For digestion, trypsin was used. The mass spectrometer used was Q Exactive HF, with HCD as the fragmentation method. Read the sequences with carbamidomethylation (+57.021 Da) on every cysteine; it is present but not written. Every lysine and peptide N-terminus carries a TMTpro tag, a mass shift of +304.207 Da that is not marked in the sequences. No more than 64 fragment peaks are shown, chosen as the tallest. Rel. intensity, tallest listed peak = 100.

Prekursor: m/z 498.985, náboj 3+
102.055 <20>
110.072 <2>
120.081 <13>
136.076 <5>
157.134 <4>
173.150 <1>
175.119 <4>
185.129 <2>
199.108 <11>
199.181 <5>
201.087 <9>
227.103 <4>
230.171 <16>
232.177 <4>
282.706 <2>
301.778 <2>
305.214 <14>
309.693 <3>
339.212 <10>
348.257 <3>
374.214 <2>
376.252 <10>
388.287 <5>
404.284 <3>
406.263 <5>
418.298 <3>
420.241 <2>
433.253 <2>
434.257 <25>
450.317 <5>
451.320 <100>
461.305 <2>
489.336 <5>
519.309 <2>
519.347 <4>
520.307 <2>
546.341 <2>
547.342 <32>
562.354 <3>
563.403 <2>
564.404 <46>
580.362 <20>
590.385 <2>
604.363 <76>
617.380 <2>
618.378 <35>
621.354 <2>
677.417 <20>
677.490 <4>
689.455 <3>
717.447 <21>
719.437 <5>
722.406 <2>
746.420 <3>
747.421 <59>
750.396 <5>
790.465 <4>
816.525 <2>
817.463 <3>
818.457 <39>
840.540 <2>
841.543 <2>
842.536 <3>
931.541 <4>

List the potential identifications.
1) EIAEAIIK 99%

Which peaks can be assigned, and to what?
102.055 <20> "imm E"
110.072 <2> "?"
120.081 <13> "?"
136.076 <5> "?"
157.134 <4> "IA-28 internal"
173.150 <1> "?"
175.119 <4> "?"
185.129 <2> "IA internal"
199.108 <11> "?"
199.181 <5> "?"
201.087 <9> "AE internal"
227.103 <4> "?"
230.171 <16> "?"
232.177 <4> "?"
282.706 <2> "y2^2"
301.778 <2> "?"
305.214 <14> "tag ion"
309.693 <3> "?"
339.212 <10> "?"
348.257 <3> "?"
374.214 <2> "?"
376.252 <10> "?"
388.287 <5> "?"
404.284 <3> "?"
406.263 <5> "a1"
418.298 <3> "?"
420.241 <2> "?"
433.253 <2> "?"
434.257 <25> "b1"
450.317 <5> "?"
451.320 <100> "y1"
461.305 <2> "?"
489.336 <5> "?"
519.309 <2> "?"
519.347 <4> "a2"
520.307 <2> "?"
546.341 <2> "?"
547.342 <32> "b2"
562.354 <3> "?"
563.403 <2> "?"
564.404 <46> "y2"
580.362 <20> "?"
590.385 <2> "a3"
604.363 <76> "?"
617.380 <2> "?"
618.378 <35> "b3"
621.354 <2> "?"
677.417 <20> "?"
677.490 <4> "y3"
689.455 <3> "?"
717.447 <21> "?"
719.437 <5> "?"
722.406 <2> "?"
746.420 <3> "?"
747.421 <59> "b4"
750.396 <5> "?"
790.465 <4> "a5"
816.525 <2> "?"
817.463 <3> "?"
818.457 <39> "b5"
840.540 <2> "?"
841.543 <2> "?"
842.536 <3> "?"
931.541 <4> "b6"

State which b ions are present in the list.
b1, b2, b3, b4, b5 and b6.